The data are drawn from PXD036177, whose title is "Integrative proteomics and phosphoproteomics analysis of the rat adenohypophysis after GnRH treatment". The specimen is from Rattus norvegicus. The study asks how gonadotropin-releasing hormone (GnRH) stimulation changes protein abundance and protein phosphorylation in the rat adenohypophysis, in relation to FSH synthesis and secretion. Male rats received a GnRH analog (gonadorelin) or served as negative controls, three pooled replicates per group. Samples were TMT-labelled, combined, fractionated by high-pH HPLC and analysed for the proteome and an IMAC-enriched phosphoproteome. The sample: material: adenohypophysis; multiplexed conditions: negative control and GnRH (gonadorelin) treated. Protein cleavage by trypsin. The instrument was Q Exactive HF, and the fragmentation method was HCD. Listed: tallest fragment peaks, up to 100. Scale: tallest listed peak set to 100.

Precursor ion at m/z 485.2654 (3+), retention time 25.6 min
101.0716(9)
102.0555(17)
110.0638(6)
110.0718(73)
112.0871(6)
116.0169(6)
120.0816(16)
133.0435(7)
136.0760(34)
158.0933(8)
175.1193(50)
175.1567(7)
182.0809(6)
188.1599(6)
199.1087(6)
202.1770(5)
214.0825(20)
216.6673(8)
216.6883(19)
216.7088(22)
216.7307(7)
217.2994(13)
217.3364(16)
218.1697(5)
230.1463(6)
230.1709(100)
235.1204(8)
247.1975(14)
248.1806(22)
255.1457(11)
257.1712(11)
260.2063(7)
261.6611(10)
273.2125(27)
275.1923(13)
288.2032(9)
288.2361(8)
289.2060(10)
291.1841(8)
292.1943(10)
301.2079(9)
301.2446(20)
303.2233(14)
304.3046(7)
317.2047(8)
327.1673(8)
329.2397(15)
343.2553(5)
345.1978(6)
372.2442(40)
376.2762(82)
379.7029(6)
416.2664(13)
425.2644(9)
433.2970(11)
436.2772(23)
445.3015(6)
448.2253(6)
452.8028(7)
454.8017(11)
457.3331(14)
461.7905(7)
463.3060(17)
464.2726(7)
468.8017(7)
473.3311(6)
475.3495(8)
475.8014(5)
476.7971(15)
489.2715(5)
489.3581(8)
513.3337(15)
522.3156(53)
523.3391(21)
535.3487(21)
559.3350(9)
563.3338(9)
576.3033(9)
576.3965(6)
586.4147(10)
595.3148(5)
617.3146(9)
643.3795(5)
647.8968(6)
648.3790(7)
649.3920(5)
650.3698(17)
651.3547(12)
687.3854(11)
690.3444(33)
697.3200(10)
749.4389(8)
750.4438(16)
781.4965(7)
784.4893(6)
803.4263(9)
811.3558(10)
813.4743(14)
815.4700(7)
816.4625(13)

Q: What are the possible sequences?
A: (tmt)-VSC(cam)NLEPHLR (0.99)

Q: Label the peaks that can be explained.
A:
mz,ion
230.1709,intact tag
110.0718,Imm-H
522.3156,y4+
175.1193,y1+
690.3444,b4+
301.2446,a1+
102.0555,Imm-E
329.2397,b1+
416.2664,b2+
651.3547,y5+
261.6611,y4++
803.4263,b5+
576.3033,b3+
288.2032,y2+
425.2644,y3+
158.0933,y1-NH3+
133.0435,Imm-C(cam)
112.0871,Imm-R-NH3